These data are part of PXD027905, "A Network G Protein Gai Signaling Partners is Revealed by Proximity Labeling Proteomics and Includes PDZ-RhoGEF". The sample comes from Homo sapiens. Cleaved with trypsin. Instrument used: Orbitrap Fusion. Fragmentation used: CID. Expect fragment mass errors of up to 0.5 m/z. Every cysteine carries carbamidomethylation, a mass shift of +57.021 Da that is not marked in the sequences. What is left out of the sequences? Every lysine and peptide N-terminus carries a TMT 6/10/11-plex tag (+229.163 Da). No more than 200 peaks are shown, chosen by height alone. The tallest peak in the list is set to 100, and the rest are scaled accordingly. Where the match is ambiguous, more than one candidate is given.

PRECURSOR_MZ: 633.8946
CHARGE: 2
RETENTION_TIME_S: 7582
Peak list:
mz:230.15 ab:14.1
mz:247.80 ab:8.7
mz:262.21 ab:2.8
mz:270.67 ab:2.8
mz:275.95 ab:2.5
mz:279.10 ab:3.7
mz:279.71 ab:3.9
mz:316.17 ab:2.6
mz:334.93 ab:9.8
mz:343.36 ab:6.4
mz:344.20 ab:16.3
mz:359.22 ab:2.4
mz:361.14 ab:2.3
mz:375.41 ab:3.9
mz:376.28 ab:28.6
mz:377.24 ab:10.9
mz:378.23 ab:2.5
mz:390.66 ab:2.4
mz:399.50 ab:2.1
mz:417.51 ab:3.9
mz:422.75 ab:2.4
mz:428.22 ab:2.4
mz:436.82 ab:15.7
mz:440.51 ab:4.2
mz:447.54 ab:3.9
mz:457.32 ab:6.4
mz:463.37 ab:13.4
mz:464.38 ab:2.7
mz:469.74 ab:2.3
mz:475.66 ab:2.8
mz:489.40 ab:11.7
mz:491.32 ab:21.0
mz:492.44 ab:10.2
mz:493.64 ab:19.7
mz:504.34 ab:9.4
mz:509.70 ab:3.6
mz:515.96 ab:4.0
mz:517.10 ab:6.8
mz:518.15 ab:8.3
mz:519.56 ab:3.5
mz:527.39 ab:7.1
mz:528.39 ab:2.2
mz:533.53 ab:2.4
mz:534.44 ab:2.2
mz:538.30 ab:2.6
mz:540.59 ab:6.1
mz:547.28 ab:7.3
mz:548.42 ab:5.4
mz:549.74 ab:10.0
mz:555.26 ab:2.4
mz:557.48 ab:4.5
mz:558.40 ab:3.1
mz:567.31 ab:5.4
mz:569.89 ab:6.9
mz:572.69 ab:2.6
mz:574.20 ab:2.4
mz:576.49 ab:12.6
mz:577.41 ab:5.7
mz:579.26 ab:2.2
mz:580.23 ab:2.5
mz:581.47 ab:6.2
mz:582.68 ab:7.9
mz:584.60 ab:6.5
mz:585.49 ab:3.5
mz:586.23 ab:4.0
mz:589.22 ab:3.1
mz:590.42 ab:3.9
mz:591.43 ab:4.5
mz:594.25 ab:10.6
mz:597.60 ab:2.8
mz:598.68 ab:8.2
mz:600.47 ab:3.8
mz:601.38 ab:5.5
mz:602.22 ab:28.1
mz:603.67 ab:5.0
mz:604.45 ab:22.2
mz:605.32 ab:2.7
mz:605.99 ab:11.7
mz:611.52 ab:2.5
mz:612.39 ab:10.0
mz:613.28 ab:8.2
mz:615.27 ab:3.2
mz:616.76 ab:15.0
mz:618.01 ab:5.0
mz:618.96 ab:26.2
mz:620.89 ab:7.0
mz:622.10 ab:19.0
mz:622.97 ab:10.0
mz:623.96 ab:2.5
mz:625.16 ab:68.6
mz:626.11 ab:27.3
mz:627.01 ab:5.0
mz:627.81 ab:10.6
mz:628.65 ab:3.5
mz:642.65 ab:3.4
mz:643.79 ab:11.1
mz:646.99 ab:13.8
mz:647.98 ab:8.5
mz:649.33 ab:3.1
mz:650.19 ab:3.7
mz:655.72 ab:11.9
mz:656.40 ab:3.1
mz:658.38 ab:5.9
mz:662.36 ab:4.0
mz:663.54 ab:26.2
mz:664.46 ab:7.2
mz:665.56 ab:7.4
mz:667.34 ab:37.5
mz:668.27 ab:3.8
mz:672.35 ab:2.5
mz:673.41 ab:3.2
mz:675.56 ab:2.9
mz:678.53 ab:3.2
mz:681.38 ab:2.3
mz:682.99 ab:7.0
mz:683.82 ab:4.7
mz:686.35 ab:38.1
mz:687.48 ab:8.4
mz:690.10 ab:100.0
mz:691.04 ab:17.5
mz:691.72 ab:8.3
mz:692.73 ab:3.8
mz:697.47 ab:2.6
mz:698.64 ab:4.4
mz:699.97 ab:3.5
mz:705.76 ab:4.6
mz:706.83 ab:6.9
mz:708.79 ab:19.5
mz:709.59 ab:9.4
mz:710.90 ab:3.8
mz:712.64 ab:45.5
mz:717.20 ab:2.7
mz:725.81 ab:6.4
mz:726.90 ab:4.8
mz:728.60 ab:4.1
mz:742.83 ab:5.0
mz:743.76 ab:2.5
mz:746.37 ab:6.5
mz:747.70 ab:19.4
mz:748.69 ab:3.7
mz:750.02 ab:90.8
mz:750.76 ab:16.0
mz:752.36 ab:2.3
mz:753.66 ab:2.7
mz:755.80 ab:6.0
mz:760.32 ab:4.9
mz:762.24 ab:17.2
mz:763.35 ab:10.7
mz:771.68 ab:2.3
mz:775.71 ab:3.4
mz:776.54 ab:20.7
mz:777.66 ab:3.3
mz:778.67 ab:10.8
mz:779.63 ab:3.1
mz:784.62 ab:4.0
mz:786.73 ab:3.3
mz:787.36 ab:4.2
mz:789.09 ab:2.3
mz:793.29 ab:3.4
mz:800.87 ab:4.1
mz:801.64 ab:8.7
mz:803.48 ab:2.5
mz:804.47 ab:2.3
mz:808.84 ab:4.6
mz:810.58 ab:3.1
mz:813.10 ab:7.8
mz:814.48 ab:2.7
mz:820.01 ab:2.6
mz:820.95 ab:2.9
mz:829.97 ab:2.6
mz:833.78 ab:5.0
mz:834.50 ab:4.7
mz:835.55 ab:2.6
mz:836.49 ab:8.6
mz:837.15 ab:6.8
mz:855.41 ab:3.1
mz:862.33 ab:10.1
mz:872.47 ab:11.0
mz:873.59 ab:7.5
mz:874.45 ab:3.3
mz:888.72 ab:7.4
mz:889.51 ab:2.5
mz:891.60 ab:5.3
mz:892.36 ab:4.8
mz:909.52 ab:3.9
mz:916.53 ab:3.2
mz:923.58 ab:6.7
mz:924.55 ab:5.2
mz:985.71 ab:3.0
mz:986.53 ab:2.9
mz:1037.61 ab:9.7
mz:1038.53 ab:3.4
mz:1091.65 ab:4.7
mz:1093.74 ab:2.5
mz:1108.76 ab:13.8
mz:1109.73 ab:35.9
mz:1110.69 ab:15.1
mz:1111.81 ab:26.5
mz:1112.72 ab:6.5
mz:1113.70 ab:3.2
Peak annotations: 376.28 [y1 +K], 489.40 [y2 +L], 663.54 [y4 +SS], 776.54 [y5 +L], 923.58 [y6 +F], 344.20 [b1 +N], 491.32 [b2 +F], 604.45 [b3 +L], 891.60 [b6 +SSL], 673.41 [b4-H2O], 463.37 [a2], 576.49 [y3 or a3], 625.16 [prec-H2O 2+], 605.32 [b3 13C], 664.46 [y4 13C], 777.66 [y5 13C]
Best match: NFLSSLK (prob. 0.95)
Formula: C53[13C]8H101N11[15N]2O15; Precursor error: -0.2 ppm; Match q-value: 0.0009; Observed mass: 1265.775 Da; Residues the ladder does not order: none